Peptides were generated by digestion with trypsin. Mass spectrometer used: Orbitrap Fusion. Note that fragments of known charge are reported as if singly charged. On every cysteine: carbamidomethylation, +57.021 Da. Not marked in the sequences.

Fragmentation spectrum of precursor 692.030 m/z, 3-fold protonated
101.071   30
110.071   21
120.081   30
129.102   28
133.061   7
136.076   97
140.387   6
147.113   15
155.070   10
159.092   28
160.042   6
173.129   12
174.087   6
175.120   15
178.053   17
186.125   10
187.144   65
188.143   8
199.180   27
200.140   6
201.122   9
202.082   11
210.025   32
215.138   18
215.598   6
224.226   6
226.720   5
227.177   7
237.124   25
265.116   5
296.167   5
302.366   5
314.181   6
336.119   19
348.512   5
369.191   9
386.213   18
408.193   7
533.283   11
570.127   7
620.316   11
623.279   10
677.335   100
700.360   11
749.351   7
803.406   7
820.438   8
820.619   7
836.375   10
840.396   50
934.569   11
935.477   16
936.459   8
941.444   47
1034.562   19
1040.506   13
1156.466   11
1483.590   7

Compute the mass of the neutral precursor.
2073.068 Da, from (m/z − 1.00728) × 3.

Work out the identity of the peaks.
175.120 -> y1 +R, 386.213 -> y3 +PN, 533.283 -> y4 +F, 620.316 -> y5 +S, 677.335 -> y6 +G, 840.396 -> y7 +Y, 941.444 -> y8 +T, 1040.506 -> y9 +V, 215.138 -> b2 +TL, 1034.562 -> b9, 369.191 -> y3-NH3, 187.144 -> a2, 173.129 -> internal VT-CO, 186.125 -> internal GK, 201.122 -> internal VT, 237.124 -> internal TY-CO, 265.116 -> internal TY, 314.181 -> internal QGK, 408.193 -> internal PFY, 101.071 -> imm(Q), 120.081 -> imm(F), 136.076 -> imm(Y)

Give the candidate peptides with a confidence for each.
TLQGKPFYVVTYGSFPNR [99%]

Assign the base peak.
The annotation at m/z 677.335 is y6, which stands for the last 6 residues (GSFPNR), charge 1+.

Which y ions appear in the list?
y1, y3, y4, y5, y6, y7, y8 and y9.